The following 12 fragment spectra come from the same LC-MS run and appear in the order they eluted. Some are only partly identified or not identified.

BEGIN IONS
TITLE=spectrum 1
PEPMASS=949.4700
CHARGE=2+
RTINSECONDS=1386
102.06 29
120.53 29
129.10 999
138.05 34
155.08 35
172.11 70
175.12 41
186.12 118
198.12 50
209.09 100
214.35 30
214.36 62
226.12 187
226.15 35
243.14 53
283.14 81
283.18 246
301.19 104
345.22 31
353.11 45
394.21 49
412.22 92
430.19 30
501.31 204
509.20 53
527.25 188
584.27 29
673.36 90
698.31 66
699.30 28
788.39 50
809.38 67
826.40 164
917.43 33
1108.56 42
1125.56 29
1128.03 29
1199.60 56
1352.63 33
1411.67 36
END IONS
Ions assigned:
immonium E	102.06
y1-H2O	129.10
int PGA	226.12
b2	226.15
b3	283.18
y3	301.19
b4-H2O	394.21
b4	412.22
y6-NH3	527.25
y13	1199.60
Sequence: PKGETGEMGLSGLPGADGPK (75%)

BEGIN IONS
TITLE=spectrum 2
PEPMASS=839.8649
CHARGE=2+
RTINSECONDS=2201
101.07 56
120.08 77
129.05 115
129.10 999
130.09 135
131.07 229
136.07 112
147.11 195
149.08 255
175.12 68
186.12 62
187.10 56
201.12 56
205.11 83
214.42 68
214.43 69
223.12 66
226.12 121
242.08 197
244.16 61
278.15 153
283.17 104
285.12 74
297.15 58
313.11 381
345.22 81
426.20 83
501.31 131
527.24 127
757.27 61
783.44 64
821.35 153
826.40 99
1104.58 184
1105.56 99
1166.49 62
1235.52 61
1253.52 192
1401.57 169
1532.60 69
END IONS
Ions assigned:
y1-H2O	129.10
y1-NH3	130.09
y1	147.11
b3	242.08
y2	278.15
a4	285.12
b4	313.11
b5	426.20
y9	1166.49
y10-H2O	1235.52
y10	1253.52
b13	1401.57
b14	1532.60
Sequence: SN[-17.0265]GALSSEEREEEMK (40%)

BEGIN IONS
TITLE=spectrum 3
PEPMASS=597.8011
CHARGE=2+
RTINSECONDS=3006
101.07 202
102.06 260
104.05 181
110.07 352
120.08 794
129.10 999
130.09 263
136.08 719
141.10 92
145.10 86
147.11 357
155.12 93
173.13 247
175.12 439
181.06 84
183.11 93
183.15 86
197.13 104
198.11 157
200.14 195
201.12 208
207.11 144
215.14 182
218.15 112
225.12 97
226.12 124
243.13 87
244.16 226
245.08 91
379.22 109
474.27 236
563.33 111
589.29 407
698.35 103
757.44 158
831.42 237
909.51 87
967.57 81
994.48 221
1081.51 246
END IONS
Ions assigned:
immonium Y	136.08
a2	173.13
y1	175.12
b2-H2O	183.11
b2	201.12
y4	474.27
y5	589.29
y6	831.42
y7	994.48
y8	1081.51
Sequence: ISYK[+114.0317]DALDR (90%)
Cleavages seen: 6 of 8
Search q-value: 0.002

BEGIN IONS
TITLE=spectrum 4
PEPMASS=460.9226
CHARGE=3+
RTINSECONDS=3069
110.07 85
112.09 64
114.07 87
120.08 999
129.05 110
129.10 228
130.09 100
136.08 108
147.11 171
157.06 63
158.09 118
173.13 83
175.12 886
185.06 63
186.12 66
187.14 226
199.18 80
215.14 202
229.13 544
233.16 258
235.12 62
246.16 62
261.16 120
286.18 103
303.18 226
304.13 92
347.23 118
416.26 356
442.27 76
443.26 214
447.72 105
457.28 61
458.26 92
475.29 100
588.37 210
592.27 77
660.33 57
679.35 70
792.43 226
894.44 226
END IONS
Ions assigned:
immonium H	110.07
immonium R-NH3	112.09
immonium F	120.08
y1-NH3	158.09
y1	175.12
a2	233.16
int PH	235.12
b2	261.16
y2	303.18
y6 2+	447.72
int PHK[+114.0317]D	592.27
y4	660.33
y6	894.44
Sequence: LFLLPHK[+114.0317]DQR (90%)
Cleavages seen: 5 of 9
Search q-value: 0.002

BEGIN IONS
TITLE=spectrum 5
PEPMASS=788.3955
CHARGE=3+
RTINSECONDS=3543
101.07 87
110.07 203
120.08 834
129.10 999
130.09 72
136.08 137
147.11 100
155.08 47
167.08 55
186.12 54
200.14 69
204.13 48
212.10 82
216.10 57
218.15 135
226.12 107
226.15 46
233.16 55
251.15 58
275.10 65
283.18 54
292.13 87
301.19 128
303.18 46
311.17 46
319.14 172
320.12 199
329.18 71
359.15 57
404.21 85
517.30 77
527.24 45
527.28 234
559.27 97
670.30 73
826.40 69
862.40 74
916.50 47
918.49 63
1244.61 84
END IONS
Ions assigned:
immonium Q	101.07
immonium H	110.07
y1-H2O	129.10
y1-NH3	130.09
y1	147.11
y3	404.21
b5	527.28
y6-NH3	670.30
Sequence: IAVDQEGKDQARGGHIGPEEQK with an M+1 precursor (60%) / KPLYHYKEGM[+15.9949]SPSEKPAWAK (15%)

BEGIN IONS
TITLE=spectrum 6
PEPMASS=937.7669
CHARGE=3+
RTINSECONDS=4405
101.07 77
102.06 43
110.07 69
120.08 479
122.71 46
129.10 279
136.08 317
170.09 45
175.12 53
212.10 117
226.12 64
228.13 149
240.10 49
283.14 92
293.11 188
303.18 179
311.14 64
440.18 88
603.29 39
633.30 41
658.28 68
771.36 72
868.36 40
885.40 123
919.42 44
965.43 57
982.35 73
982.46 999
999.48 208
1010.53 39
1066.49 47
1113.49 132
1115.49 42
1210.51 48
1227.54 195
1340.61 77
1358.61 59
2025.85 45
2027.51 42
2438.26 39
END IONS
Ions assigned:
immonium Q	101.07
immonium E	102.06
immonium F	120.08
immonium Y	136.08
y1	175.12
int PN	212.10
int LN	228.13
int FY-CO	283.14
int YE	293.11
y2	303.18
int FY	311.14
int FYE	440.18
b5	633.30
y5	658.28
y6	771.36
y7	885.40
b8	919.42
y8-NH3	965.43
y8	982.46
b9	1066.49
y9	1113.49
y10-NH3	1210.51
y10	1227.54
y11	1340.61
b11	1358.61
Sequence: FNKDQQSAFYEILNMPNLN[-17.0265]EEQR (70%)

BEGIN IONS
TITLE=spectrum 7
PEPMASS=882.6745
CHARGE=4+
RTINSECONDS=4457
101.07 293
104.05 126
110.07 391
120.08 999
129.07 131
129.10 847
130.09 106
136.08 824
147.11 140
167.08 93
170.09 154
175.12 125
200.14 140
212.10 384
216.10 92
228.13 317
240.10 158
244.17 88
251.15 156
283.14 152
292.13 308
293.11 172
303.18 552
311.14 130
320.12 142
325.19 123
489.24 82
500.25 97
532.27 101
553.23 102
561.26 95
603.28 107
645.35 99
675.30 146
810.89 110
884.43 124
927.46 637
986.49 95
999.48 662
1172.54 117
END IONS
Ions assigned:
a1	101.07
immonium M	104.05
y1-H2O	129.10
y1-NH3	130.09
y1	147.11
a2	200.14
b2	228.13
y8 2+	489.24
b16 2+	927.46
b9	999.48
Sequence: QVVQQ[+0.9840]AAWSPEKEELELSGPQSQNQMQTLDK (15%) / QVVQ[+0.9840]QAAWSPEKEELELSGPQSQNQMQTLDK (15%) / QVVQQAAWSPEKEELELSGPQSQN[+0.9840]QMQTLDK (15%)

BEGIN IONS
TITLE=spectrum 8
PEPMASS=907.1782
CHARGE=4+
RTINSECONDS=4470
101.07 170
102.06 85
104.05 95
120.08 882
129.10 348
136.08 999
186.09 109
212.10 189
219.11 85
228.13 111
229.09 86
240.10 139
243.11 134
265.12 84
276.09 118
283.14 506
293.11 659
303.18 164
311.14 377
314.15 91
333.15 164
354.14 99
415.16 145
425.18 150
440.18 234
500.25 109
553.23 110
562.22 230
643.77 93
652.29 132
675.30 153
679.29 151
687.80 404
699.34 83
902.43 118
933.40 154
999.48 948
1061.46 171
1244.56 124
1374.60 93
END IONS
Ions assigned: nothing assigned
Sequence: no reliable match

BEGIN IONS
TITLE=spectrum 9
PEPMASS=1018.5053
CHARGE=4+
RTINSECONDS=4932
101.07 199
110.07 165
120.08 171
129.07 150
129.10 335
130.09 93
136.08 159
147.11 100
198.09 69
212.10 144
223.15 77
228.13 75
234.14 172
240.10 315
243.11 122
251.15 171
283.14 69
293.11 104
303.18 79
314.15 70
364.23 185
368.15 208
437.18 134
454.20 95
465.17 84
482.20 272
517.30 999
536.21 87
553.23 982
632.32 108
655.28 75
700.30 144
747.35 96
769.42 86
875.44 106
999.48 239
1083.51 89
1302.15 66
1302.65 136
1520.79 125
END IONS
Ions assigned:
immonium Q	101.07
immonium H	110.07
immonium F	120.08
y1-H2O	129.10
y1-NH3	130.09
immonium Y	136.08
y1	147.11
int LH-CO	223.15
y2	234.14
b2-H2O	240.10
int QN	243.11
int LH	251.15
int YE	293.11
int QNA	314.15
int ILH	364.23
b3-H2O	368.15
b4-H2O	482.20
y5	517.30
b5-H2O	553.23
y6	632.32
b6-H2O	700.30
y7	747.35
y8	875.44
b25 3+	999.48
y14	1520.79
Sequence: EQQNAFYEILHLPN[-17.0265]LTEEQRNGFIQSLKDDPSVSK (10%) / EQQNAFYEILHLPNLTEEQRN[-17.0265]GFIQSLKDDPSVSK (10%) / EQQNAFYEILHLPNLTEEQ[-17.0265]RNGFIQSLKDDPSVSK (5%) / EQQNAFYEILHLPNLTEEQRNGFIQ[-17.0265]SLKDDPSVSK (5%)

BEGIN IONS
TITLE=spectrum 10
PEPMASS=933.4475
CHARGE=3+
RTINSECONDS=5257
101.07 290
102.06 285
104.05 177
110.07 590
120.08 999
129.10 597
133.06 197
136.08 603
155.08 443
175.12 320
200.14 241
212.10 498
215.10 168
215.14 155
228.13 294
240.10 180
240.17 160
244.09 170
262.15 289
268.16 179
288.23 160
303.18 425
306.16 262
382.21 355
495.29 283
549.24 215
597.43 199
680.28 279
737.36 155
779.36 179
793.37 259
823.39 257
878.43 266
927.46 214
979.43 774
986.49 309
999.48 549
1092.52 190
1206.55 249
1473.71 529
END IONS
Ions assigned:
a1	101.07
immonium E	102.06
immonium M	104.05
y1	175.12
int PGL	268.16
y2	306.16
int PGLN	382.21
int PGLNL	495.29
y4	549.24
y5	680.28
y13 2+	737.36
y6	793.37
b8-NH3	823.39
y8	979.43
y9	1092.52
y10	1206.55
y13	1473.71
Sequence: QLGNN[+0.9840]VNVEVDAAPGLNLGEIMNEMR (30%) / QLGN[+0.9840]NVNVEVDAAPGLNLGEIMNEMR (30%) / QLGNNVN[+0.9840]VEVDAAPGLNLGEIMNEMR (25%)

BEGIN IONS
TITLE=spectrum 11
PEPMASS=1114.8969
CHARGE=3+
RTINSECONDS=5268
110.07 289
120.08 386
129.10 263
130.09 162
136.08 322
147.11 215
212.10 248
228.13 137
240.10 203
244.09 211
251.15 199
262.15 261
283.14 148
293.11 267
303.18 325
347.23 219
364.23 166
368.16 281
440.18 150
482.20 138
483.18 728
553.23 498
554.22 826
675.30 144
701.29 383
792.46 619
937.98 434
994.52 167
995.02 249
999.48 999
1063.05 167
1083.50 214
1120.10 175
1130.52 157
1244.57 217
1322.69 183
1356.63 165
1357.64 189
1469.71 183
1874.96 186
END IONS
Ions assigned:
immonium H	110.07
immonium F	120.08
y1-H2O	129.10
y1-NH3	130.09
immonium Y	136.08
y1	147.11
b2-H2O	240.10
int LH	251.15
int YE	293.11
y3	347.23
int ILH	364.23
b3-H2O	368.16
int FYE	440.18
b4-H2O	482.20
b4-NH3	483.18
b5-H2O	553.23
b5-NH3	554.22
b6-NH3	701.29
y7	792.46
b11-NH3	1356.63
b11-NH3 iso1	1357.64
b12-NH3	1469.71
Sequence: EQQNAFYEILHLPN[-17.0265]LTEEQRNGFIQSLK (10%) / EQQNAFYEILHLPNLTEEQRN[-17.0265]GFIQSLK (10%) / EQQNAFYEILHLPNLTEEQRNGFIQ[-17.0265]SLK (5%) / EQQNAFYEILHLPNLTEEQ[-17.0265]RNGFIQSLK (5%)

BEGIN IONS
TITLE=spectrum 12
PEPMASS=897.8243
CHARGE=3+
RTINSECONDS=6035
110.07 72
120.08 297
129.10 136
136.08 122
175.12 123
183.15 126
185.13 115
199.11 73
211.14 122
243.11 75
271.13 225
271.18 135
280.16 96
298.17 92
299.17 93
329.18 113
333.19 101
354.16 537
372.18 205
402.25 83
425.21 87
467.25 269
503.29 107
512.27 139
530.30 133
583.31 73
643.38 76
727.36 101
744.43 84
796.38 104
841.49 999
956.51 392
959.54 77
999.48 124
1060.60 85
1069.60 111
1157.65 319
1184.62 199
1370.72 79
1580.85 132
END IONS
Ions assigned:
y1	175.12
int PL-CO	183.15
int LA	185.13
int PT	199.11
int PL	211.14
int NQ	243.11
b2	271.13
int PLS-H2O	280.16
int PLS	298.17
int TIN	329.18
b3-H2O	354.16
b3	372.18
y3	402.25
b4-H2O	467.25
int PLSVD	512.27
y4	530.30
y5	643.38
b6	727.36
y6	744.43
b7-H2O	796.38
y7	841.49
y8	956.51
y9	1069.60
y10	1184.62
y12	1370.72
y14	1580.85
Sequence: [+27.9949]-EITINQSLLAPLSVDIDPTIQQVR (90%)
Cleavages seen: 14 of 23
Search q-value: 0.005

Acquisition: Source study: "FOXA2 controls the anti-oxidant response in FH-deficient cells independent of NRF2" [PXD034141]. Organism: Mus musculus. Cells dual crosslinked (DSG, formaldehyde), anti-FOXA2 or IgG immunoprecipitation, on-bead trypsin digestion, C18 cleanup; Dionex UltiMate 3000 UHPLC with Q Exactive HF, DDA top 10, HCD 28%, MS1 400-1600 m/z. Peptides were produced with trypsin as the protease. The peptide ions were fragmented by HCD; the mass spectrometer was Q Exactive HF.